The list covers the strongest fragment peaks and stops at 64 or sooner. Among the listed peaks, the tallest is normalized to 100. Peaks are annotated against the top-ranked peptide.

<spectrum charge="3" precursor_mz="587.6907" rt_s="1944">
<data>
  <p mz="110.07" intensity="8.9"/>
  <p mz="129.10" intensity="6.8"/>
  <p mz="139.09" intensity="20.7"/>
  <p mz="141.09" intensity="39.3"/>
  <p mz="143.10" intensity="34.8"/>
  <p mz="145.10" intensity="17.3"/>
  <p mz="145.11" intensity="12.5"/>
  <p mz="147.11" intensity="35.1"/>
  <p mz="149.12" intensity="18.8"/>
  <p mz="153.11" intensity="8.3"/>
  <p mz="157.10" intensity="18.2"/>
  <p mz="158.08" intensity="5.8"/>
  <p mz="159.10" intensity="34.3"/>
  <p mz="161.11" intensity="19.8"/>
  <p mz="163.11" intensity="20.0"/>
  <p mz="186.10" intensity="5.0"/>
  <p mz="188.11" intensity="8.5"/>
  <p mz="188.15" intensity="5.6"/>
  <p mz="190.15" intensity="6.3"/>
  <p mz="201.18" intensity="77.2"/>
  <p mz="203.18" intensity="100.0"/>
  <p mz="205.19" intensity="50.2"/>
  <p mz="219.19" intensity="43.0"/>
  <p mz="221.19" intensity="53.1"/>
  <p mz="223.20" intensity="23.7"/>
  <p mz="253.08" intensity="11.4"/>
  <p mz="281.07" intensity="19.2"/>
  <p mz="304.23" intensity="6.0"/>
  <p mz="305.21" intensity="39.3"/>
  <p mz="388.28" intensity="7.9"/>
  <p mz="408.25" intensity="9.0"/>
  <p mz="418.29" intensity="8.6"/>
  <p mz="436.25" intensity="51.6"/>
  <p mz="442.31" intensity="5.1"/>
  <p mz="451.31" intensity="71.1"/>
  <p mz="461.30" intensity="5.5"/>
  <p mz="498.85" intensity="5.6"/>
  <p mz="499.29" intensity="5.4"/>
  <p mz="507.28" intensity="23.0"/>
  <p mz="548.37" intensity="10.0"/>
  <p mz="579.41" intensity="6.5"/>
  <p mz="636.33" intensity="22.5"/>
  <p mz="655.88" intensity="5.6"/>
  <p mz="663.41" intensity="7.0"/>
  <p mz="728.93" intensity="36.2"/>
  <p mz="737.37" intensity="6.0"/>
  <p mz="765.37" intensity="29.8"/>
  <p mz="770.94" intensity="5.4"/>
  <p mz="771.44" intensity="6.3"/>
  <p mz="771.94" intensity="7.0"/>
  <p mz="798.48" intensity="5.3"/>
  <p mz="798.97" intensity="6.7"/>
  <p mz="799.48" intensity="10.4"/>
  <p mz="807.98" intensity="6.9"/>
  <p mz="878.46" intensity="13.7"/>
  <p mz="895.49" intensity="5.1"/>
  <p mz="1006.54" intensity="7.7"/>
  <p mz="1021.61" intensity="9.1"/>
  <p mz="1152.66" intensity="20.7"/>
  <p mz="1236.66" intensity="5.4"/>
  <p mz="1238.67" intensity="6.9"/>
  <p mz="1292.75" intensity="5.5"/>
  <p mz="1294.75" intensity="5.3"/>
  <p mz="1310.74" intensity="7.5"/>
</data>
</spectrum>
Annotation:
451.31	y1
442.31	y2²⁺
498.85	y3²⁺
663.41	y6²⁺
436.25	b1
507.28	b2
636.33	b3
765.37	b4
878.46	b5
1310.74	b6
655.88	b6²⁺
1292.75	b6-H2O
408.25	a1
305.21	cleaved tag
Candidate: [+304.2054]-MAEELK[+304.2054]K[+304.2054] 99%
Calculated mass: 1760.0634 Da
Mass error: -7.5 ppm
Backbone bonds with an ion: 6 of 6
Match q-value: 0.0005
Measured neutral mass: 1760.050 Da

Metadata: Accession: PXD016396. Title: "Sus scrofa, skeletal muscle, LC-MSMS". Organism(s): Sus scrofa domesticus. Sample details: run type: fraction series; strain: Duroc x Landrace x Large White crossbred; material: longissimus dorsi skeletal muscle; multiplexed diets: control (1.31% lysine), lysine deficiency (0.83% lysine), lysine rescue, pooled reference; fraction: 10. Cleavage enzyme: trypsin. The instrument in this experiment was Orbitrap Fusion; ions were fragmented by HCD.